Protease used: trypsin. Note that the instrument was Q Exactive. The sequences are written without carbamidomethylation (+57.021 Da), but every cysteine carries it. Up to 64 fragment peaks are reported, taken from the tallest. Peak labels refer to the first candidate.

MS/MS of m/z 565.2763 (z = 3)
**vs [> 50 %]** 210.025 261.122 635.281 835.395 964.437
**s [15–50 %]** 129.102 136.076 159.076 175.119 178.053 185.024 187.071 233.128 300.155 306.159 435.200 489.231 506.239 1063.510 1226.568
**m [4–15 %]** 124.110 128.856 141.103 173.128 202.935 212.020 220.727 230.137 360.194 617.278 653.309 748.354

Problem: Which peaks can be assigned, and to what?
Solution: y1+ +R at 175.12, y2+ +M at 306.16, y3+ +E at 435.20, y4+ +A at 506.24, y5+ +E at 635.28, y7+ +SI at 835.40, y8+ +E at 964.44, y9+ +V at 1063.51, y10+ +Y at 1226.57, b2+ +DA at 187.07, b3+ +L at 300.16, y11-H2O++ at 653.31, a2+ at 159.08, internal PY-CO at 233.13, internal PY at 261.12, internal PYV at 360.19, internal PYVE at 489.23, immonium Y at 136.08

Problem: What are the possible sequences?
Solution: DALAPYVESIEAEMR
Match confidence: high

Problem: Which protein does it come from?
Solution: Uncharacterized protein (C4B63_11g81, A0A2V2VQK2, Trypanosoma cruzi), residues 318 to 332 (not unique: other genes encoding it, 3).

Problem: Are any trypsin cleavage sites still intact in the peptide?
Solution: It has none.